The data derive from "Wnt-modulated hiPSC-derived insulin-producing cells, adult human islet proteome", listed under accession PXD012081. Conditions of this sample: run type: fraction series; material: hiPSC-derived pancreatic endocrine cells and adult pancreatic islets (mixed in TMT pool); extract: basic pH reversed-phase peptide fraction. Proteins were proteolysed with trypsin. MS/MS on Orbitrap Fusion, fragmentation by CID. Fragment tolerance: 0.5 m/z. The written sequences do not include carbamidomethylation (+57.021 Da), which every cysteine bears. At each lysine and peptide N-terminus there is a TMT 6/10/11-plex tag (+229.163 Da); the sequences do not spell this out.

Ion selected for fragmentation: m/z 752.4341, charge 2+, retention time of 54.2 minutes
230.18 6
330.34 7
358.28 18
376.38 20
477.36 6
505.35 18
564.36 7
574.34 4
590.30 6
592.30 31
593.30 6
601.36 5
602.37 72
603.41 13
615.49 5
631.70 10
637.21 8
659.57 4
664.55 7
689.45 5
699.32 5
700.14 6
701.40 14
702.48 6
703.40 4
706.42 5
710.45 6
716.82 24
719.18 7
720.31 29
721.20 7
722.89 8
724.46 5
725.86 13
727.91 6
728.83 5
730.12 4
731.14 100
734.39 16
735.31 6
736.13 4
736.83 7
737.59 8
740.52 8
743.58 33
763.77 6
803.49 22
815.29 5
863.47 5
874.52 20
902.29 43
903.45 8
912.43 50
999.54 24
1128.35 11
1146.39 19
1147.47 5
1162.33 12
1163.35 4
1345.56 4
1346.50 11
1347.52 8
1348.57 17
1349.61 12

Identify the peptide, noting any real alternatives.
QFSPNVPEK, probability 99%

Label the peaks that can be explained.
602.37 [y3] | 912.43 [y6] | 902.29 [b6] | 743.58 [p-H2O++] | 592.30 [b3] | 999.54 [y7 or b7] | 803.49 [b5] | 874.52 [a6] | 376.38 [y1] | 1146.39 [y8] | 358.28 [b1] | 505.35 [y2 or b2] | 701.40 [y4] | 603.41 [y3 M+1] | 1128.35 [b8] | 903.45 [b6 M+1] | 564.36 [a3] | 330.34 [a1] | 477.36 [a2] | 702.48 [y4 M+1] | 593.30 [b3 M+1] | 1147.47 [y8 M+1] | 689.45 [b4] | 574.34 [b3-H2O]

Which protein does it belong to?
Indian hedgehog protein (IHH, Q14623), residues 51 to 59.